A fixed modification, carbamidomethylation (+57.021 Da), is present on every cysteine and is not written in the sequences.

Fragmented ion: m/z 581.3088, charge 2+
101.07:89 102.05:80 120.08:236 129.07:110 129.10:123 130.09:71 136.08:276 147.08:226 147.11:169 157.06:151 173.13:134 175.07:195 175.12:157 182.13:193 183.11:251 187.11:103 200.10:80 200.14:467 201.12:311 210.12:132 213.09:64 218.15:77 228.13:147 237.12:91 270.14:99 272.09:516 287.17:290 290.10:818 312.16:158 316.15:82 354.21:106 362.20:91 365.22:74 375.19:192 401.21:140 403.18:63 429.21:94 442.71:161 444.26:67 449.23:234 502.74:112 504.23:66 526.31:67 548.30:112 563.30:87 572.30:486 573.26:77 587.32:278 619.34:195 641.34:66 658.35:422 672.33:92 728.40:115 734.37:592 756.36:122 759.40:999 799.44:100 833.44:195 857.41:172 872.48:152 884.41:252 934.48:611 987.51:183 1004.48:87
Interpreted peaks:
  101.07 a1
  129.10 y1-H2O
  130.09 y1-NH3
  147.11 y1
  200.14 a2
  201.12 y2-NH3
  210.12 b2-H2O
  218.15 y2
  228.13 b2
  287.17 y3-H2O
  312.16 b3-NH3
  316.15 internal TVD
  362.20 y4
  449.23 y5
  548.30 y6
  572.30 parent-H2O²⁺
  619.34 y7
  734.37 y8
  833.44 y9
  934.48 y10
Likeliest peptide: QVTVDAVSGSAK
Reliability: confident, 99%
Lower-ranked matches: n/a
Modified residues: none
Monoisotopic mass: 1160.6037 Da
Matched intensity: 36%
Cleavages seen: 9 of 11
Source protein: Large ribosomal subunit protein uL15 (rplO, D6B570)
Position in protein: 126-137
Species: Streptomyces albidoflavus
Termini: one end was not made by the enzyme

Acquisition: Protease for the digest: trypsin. Instrument used: Orbitrap Exploris 480. Fragmentation used: HCD.